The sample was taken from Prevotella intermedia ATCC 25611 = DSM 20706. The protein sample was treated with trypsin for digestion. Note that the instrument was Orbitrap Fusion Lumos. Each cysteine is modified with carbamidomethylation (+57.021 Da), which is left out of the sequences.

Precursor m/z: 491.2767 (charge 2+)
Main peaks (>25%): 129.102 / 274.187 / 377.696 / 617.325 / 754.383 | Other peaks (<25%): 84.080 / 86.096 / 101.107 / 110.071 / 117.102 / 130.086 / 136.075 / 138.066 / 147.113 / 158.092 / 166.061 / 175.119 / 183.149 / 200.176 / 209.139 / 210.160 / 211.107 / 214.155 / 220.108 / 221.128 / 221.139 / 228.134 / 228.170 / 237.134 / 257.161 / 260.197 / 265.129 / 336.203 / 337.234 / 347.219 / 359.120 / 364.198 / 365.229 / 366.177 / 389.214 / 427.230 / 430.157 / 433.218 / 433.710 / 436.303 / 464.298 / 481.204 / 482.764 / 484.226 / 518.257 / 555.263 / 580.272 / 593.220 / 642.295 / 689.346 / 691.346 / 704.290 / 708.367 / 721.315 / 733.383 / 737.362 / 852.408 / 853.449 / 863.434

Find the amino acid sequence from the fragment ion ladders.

Converting the precursor at m/z 491.2767 (2+) to neutral mass gives 980.539 Da.

From the C-terminus, the y series, with water plus one proton (19.018) as its origin:
y1 175.119: +156.101 = R
y2 274.187: +99.068 = V
y3 389.214: +115.027 = D
y4 518.257: +129.043 = E
y5 617.325: +99.068 = V
y6 754.383: +137.058 = H
y7 853.449: +99.066 = V
Step from the final y ion to the whole peptide (MH+): 128.10 = K

b series, N-terminal residue first, counted from a proton (1.007):
b2 228.170: +227.163 = tentatively K + V, order unknown
b3 365.229: +137.059 = H
b4 464.298: +99.069 = V
b6 708.367: +244.069 = tentatively D + E, or M(+15.99) + P, order unknown
Taking water and the last b ion from MH+ leaves 255.17 = tentatively R + V, order unknown

matched_peptide = KVHVEDVR; calculated_mass = 980.540 Da.

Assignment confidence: confident
Peak annotations:
m/z 175.119: y1
m/z 274.187: y2
m/z 389.214: y3
m/z 518.257: y4
m/z 617.325: y5
m/z 754.383: y6
m/z 377.696: y6^2
m/z 853.449: y7
m/z 427.230: y7^2
m/z 228.170: b2
m/z 365.229: b3
m/z 464.298: b4
m/z 708.367: b6
m/z 158.092: y1-17
m/z 257.161: y2-17
m/z 737.362: y6-17
m/z 210.160: b2-18
m/z 347.219: b3-18
m/z 691.346: b6-17
m/z 101.107: a1
m/z 200.176: a2
m/z 337.234: a3
m/z 436.303: a4
m/z 482.764: prec-17^2
m/z 209.139: int(VH-28)
m/z 237.134: int(VH)
m/z 336.203: int(VHV)
m/z 366.177: int(HVE)
m/z 481.204: int(HVED)
m/z 84.080: K-17 immonium
m/z 110.071: H immonium